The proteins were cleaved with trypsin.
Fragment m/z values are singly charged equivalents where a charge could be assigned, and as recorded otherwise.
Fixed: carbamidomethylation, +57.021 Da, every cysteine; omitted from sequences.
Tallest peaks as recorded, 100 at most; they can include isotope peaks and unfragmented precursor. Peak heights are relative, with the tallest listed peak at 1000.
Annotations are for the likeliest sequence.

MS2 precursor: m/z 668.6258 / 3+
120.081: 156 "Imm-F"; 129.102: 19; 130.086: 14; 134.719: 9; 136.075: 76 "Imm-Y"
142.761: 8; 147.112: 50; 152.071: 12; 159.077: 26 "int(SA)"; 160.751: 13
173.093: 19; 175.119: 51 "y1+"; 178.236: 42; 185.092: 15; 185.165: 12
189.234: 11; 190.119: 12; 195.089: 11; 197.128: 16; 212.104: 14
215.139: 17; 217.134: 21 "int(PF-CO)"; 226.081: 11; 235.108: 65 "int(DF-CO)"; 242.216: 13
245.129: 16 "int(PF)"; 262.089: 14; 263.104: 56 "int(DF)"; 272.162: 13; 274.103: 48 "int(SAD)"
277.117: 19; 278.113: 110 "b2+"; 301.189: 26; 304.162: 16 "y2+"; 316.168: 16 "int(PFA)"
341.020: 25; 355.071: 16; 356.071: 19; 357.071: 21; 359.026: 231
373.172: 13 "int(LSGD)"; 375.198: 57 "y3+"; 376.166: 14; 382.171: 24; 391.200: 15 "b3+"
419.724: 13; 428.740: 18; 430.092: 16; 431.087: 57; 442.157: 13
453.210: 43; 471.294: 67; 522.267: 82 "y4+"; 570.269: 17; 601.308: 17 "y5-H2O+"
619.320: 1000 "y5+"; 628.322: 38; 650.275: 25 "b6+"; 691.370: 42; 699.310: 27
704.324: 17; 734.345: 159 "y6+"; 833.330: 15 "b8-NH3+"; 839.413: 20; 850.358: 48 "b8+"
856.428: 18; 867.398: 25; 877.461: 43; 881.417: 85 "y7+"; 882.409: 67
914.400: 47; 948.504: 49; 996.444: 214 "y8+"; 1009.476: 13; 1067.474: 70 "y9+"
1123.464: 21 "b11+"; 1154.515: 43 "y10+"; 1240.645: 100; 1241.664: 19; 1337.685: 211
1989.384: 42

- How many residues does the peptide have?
  18 amino acid residues.

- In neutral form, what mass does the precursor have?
  2002.856 Da. Working: subtract the proton mass 1.00728 from the m/z, then multiply by 3.

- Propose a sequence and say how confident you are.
  YNLSGDAESADFDPFAER (99%)

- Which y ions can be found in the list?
  y1, y2, y3, y4, y5, y6, y7, y8, y9 and y10.

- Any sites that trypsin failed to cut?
  None were missed.

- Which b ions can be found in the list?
  b2, b3, b6, b8 and b11.